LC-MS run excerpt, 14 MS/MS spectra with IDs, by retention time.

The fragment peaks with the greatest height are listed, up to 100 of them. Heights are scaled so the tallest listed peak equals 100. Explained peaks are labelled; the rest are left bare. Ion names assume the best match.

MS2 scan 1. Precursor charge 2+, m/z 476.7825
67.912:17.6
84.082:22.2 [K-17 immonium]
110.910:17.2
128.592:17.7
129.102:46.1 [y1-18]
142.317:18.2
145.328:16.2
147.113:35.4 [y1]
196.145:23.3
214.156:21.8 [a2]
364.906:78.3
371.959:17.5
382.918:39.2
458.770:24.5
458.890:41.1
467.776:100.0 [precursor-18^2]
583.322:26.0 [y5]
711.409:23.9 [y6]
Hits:
  QLKEHGLK - 0.90
Protein match: Lon protease (lon, A0ABM5LZH6)

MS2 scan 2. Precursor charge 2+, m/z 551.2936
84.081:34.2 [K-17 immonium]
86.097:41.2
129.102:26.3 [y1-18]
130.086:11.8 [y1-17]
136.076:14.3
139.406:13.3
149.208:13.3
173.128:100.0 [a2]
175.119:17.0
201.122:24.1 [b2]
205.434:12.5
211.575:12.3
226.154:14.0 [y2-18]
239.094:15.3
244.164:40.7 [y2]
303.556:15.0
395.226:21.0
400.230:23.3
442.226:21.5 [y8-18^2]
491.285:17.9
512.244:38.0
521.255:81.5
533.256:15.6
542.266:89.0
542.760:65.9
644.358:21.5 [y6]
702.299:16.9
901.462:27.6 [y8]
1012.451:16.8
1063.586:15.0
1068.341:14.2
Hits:
  TVQEVTAEPK - 0.90
Protein match: GTP pyrophosphokinase (BATR1942_11530, A0ABM5LZJ3)

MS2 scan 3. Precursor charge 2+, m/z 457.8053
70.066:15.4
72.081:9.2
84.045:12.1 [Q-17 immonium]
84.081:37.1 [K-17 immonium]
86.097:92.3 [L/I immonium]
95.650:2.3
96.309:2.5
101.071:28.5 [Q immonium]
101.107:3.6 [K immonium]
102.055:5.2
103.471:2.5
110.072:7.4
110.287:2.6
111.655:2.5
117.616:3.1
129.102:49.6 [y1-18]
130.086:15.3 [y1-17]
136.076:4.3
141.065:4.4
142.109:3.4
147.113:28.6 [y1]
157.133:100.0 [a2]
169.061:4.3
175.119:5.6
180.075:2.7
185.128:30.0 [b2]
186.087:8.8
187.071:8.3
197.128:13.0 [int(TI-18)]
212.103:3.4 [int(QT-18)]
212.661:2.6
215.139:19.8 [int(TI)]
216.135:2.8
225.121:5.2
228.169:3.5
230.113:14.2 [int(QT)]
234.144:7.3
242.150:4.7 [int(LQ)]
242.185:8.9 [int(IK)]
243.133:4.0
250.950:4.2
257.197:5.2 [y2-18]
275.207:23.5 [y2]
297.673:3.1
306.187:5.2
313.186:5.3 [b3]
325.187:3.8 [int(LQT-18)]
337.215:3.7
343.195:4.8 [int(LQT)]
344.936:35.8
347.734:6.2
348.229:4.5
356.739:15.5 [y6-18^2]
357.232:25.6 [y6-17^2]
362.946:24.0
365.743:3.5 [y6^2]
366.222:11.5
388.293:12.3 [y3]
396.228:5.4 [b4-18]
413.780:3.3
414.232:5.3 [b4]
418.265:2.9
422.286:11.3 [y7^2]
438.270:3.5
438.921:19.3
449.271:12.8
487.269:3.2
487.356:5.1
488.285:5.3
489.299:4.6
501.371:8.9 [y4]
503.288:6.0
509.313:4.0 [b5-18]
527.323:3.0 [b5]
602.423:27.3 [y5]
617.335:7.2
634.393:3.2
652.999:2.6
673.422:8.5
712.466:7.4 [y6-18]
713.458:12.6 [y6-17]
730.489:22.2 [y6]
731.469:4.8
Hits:
  ALQTIIKK - 0.99
Protein match: YhfM-like domain-containing protein (BATR1942_02750, A0ABN3ZBG3)

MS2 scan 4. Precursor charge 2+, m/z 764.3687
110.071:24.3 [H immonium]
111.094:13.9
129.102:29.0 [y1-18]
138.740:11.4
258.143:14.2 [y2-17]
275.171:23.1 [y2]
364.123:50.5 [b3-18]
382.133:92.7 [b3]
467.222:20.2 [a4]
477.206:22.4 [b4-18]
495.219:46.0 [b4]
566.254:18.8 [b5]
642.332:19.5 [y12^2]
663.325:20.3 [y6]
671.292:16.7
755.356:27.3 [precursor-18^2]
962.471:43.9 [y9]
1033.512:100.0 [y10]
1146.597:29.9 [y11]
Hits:
  EDHIAGEITSAEQK - 0.90
Protein match: ATP synthase subunit b (atpF, A0ABN3ZDJ2)

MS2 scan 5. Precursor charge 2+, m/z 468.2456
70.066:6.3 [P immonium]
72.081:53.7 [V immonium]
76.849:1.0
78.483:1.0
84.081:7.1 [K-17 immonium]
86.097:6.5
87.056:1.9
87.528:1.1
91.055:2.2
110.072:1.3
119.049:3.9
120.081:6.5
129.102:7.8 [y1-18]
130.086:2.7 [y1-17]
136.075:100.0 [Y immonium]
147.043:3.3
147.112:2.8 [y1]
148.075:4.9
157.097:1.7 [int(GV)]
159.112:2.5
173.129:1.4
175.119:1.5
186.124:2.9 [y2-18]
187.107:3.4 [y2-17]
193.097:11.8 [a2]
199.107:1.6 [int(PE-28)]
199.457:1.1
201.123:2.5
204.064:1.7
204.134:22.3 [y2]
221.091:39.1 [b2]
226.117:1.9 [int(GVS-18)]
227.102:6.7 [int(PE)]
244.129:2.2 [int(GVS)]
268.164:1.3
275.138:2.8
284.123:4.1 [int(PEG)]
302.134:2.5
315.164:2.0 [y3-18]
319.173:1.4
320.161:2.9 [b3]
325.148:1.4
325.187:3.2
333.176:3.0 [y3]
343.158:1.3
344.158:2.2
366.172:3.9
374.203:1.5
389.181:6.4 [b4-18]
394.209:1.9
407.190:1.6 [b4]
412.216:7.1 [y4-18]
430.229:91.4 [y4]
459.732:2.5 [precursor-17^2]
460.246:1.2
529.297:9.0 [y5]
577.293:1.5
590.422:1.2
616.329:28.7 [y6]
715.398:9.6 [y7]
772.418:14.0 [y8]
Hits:
  YGVSVPEGK - 0.99
Protein match: Succinate--CoA ligase [ADP-forming] subunit beta (sucC, A0ABN3Z9V8)

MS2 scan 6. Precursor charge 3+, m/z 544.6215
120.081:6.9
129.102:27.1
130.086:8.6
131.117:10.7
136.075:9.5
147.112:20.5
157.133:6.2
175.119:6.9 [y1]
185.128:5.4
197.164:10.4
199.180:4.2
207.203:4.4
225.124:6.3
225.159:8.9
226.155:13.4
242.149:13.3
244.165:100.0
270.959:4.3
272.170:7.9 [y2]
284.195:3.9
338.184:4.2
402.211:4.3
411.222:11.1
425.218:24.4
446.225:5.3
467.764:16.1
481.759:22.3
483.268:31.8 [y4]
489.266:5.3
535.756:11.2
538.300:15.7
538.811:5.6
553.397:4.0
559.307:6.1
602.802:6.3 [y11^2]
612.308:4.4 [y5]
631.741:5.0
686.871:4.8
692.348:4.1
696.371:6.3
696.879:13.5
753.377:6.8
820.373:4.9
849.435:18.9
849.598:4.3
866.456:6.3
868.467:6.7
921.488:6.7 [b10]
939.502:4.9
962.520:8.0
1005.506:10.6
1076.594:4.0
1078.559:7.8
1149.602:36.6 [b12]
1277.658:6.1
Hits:
  AGVTVHELGGVEPNPR - 0.90
Protein match: YugJ (BATR1942_13530, A0ABN3ZCA4)

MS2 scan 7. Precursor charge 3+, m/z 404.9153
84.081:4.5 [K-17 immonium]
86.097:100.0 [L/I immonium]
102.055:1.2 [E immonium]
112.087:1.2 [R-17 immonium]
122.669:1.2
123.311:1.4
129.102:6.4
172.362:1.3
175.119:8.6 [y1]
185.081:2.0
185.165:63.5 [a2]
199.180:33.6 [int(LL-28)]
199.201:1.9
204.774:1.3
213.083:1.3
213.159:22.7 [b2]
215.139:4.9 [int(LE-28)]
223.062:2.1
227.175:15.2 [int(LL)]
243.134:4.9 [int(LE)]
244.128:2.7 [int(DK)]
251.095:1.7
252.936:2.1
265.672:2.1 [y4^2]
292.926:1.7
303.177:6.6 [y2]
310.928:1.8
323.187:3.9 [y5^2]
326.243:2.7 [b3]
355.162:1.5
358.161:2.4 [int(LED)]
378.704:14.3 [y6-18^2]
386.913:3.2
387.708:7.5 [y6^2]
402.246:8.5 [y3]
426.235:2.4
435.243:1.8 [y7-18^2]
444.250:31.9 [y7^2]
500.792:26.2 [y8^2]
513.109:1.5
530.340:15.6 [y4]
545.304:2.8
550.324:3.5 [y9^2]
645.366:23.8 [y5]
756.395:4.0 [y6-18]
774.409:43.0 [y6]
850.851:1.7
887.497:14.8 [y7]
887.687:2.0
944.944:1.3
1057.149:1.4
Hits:
  LVLLEDKVQR - 0.99
Protein match: Oligoendopeptidase F (BATR1942_14395, A0ABN3ZHZ2)

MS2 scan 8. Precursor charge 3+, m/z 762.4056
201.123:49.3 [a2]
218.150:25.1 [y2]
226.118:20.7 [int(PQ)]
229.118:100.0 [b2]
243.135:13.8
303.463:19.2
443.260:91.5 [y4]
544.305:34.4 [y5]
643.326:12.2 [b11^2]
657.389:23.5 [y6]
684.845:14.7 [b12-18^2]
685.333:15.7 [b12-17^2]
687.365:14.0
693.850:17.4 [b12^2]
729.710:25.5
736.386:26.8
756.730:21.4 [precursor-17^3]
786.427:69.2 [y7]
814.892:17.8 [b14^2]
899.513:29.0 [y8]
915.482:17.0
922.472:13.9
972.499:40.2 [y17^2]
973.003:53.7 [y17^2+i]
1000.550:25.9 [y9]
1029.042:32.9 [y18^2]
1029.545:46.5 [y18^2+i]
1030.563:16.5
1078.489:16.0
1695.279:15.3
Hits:
  VEIDSKRQEAETLELTPQAK - 0.90
Protein match: Lipoprotein (BATR1942_00260, A0ABN3Z639)

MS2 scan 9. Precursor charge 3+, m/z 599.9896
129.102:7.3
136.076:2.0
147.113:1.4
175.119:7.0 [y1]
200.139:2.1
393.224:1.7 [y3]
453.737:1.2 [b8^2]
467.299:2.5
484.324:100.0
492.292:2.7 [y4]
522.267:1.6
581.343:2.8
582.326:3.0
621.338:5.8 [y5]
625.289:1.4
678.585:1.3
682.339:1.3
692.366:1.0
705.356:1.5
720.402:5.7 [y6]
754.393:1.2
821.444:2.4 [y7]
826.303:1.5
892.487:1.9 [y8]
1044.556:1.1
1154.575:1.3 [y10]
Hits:
  KTNTAKFDATVEVAFR - 0.99
Protein match: Large ribosomal subunit protein uL1 (rplA, A0ABM5M3P5)

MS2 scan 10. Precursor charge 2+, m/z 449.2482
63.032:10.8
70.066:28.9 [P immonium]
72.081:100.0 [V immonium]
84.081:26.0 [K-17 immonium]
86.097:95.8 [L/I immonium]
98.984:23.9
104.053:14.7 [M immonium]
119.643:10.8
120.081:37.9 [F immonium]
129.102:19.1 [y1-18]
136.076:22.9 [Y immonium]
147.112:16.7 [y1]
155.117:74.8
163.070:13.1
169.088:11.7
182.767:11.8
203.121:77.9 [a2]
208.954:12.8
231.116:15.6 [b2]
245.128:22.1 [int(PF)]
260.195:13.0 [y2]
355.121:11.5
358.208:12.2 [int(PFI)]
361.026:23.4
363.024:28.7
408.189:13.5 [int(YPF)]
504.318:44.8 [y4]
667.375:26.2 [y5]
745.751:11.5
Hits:
  VMYPFIK - 0.95
Protein match: YugS (BATR1942_13485, A0ABN3ZC52)

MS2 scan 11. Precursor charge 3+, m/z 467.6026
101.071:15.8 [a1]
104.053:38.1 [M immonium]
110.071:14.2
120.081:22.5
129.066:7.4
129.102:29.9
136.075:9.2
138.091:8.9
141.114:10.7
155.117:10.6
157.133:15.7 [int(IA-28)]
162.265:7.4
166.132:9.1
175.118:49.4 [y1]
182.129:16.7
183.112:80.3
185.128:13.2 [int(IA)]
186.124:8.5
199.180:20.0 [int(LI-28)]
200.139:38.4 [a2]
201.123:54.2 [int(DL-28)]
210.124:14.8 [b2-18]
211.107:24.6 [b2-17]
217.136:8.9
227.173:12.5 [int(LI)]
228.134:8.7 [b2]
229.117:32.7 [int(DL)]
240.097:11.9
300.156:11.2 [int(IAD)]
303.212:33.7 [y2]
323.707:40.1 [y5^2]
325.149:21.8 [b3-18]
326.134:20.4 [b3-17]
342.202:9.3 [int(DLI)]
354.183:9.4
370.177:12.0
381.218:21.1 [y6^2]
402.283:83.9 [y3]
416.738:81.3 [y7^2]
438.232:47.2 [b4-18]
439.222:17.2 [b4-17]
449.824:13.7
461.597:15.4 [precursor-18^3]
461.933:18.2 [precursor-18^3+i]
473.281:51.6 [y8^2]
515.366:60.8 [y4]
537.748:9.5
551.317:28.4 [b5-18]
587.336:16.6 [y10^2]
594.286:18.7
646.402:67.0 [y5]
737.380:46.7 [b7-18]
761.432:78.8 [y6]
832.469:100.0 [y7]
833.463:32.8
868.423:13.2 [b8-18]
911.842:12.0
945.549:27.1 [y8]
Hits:
  QVDLIADMLVKR - 0.99
Protein match: ABC transporter ferrioxamine binding lipoprotein (BATR1942_17840, A0ABM5M2Q3)

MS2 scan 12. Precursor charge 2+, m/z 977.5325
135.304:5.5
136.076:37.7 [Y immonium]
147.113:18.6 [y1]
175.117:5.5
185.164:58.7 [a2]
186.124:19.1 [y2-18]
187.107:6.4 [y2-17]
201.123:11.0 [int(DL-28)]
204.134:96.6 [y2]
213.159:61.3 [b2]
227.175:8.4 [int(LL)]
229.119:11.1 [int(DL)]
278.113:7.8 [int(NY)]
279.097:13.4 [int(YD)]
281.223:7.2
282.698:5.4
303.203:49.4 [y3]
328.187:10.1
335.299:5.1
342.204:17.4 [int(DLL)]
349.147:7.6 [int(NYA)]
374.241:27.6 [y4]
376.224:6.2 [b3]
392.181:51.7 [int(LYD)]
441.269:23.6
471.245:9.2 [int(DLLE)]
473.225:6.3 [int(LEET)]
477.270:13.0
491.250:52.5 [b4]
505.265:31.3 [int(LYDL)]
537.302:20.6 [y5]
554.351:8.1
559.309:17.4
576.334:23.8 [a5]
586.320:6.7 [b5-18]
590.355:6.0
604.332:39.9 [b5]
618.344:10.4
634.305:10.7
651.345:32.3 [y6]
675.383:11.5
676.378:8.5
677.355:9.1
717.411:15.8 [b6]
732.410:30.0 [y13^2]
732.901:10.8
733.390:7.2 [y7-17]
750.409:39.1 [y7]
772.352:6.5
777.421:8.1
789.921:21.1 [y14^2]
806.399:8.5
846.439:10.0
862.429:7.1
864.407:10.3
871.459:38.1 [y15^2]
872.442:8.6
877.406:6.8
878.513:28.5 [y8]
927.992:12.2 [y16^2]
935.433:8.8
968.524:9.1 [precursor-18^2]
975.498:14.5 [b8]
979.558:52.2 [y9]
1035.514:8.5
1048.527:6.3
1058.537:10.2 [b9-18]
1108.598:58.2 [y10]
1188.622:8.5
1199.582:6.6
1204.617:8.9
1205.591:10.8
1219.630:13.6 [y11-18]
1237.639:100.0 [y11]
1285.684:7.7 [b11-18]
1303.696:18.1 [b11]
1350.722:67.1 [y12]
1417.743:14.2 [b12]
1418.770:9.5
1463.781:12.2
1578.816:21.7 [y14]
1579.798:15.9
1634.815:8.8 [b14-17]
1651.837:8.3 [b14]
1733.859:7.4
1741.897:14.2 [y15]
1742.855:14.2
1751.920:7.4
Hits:
  VLYDLLEETKVNYAVGK - 0.99
Protein match: Glycosyltransferase (BATR1942_14760, A0ABM5M178)

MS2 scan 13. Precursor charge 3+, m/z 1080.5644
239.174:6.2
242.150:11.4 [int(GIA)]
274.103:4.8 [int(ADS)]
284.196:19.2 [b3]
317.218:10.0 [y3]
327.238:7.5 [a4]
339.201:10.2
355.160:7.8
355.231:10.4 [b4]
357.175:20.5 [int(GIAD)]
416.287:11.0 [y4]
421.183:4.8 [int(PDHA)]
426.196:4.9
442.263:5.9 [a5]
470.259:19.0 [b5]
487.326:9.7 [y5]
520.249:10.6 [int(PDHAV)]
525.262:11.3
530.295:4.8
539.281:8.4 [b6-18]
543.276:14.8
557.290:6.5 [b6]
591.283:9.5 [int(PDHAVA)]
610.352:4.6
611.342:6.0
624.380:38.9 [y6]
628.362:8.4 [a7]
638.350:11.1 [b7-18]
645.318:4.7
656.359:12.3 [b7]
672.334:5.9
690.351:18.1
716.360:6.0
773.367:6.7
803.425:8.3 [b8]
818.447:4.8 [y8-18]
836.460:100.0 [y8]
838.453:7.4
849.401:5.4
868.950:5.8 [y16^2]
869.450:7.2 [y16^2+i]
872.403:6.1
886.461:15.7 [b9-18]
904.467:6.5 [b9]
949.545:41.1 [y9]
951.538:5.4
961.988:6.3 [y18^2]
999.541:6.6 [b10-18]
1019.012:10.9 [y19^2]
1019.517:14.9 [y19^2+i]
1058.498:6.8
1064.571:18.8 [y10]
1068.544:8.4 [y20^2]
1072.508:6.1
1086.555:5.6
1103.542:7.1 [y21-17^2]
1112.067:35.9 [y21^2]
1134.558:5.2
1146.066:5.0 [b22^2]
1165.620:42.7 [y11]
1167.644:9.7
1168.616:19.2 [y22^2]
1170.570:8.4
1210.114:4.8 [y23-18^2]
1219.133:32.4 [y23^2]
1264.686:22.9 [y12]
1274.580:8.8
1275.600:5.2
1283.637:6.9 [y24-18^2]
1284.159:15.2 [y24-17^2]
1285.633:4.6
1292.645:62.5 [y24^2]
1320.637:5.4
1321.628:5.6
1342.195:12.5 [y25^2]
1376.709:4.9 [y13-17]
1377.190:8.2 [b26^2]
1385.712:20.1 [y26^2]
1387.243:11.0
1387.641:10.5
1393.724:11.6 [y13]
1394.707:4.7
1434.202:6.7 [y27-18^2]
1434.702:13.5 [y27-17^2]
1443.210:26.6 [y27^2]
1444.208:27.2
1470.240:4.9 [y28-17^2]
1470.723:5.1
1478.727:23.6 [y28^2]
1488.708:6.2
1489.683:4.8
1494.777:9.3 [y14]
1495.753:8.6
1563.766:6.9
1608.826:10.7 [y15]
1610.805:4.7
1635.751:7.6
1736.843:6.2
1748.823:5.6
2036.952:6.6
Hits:
  IGIADSVFTISVNGEKNTEVTDIPDHAVAVK - 0.99
Protein match: Acetate kinase (ackA, A0ABN3ZCA5)

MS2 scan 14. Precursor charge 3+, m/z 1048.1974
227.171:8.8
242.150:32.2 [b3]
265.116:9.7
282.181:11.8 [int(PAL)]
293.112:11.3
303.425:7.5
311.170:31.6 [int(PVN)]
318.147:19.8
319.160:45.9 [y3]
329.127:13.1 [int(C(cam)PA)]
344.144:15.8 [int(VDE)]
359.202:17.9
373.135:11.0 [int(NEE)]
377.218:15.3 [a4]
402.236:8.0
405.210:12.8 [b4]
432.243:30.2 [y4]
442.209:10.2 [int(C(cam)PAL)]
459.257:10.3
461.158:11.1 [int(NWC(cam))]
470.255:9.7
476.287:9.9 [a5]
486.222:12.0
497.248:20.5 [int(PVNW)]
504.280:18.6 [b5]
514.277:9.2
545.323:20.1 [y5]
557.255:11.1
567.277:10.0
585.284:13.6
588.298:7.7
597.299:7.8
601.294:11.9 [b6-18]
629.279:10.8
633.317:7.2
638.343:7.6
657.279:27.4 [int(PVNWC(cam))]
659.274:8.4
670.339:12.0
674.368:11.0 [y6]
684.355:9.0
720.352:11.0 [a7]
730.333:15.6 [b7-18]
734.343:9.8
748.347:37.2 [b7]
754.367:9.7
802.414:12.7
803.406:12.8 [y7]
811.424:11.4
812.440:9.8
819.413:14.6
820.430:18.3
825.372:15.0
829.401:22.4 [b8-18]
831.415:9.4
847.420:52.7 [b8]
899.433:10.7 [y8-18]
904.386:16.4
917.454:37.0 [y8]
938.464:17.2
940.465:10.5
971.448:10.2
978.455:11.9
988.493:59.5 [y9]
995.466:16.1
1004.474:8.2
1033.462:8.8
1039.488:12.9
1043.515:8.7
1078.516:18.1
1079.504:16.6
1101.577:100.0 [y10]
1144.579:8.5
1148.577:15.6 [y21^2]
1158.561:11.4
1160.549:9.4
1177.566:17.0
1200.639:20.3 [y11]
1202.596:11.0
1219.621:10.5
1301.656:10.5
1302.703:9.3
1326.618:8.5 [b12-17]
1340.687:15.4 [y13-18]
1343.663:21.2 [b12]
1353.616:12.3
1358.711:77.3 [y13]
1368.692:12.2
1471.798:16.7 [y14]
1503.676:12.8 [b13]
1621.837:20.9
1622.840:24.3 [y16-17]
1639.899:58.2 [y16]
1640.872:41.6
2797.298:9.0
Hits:
  GLAYVDEVPVNWC(cam)PALGTVLANEEIIDGK - 0.99
Protein match: Leucine--tRNA ligase (leuS, A0ABM5M0D6)

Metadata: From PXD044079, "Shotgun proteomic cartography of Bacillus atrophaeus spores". The sample material stems from Bacillus atrophaeus ATCC 9372. The sample: strain: ATCC 9372; material: spores; extract: SDS-PAGE single band, trypsin digest. Proteins were cut into peptides with trypsin. Instrument of acquisition: Q Exactive HF.